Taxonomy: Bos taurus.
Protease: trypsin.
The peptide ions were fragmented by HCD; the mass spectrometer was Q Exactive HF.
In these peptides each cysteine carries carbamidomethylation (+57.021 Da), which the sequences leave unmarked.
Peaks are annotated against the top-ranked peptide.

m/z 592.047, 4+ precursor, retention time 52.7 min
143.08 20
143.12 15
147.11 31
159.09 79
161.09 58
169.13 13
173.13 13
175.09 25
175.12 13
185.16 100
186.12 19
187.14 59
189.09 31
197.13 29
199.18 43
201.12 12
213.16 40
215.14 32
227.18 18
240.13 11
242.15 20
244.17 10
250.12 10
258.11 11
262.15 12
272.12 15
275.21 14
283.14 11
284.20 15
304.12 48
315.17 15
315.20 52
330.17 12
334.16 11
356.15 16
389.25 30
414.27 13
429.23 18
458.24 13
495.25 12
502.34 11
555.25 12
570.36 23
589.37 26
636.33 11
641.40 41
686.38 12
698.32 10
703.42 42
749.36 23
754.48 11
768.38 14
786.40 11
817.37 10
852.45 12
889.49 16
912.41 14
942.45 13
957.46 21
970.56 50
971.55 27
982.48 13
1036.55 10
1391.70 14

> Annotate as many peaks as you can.
y1 +K = 147.11, y2 +K = 275.21, y4 +GG = 389.25, y5 +L = 502.34, y6 +S = 589.37, y6^3 = 197.13, y7 +N = 703.42, y8 +W = 889.49, y9 +F = 1036.55, y12 +PEE = 1391.70, b2 +TS = 189.09, y3-NH3 = 315.20, y7-NH3 = 686.38, b3-H2O = 272.12, b9-NH3 = 957.46, a2 = 161.09, internal EGK = 315.17, internal EPE = 356.15, Imm-W = 159.09

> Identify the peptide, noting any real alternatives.
TSTIQEGKEPEEFWNSLGGKK
Confidence: very high
Other contenders: n/a

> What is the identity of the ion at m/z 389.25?
It is y4 at m/z 389.25: the last 4 residues (GGKK), charge 1+.

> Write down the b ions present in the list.
b2.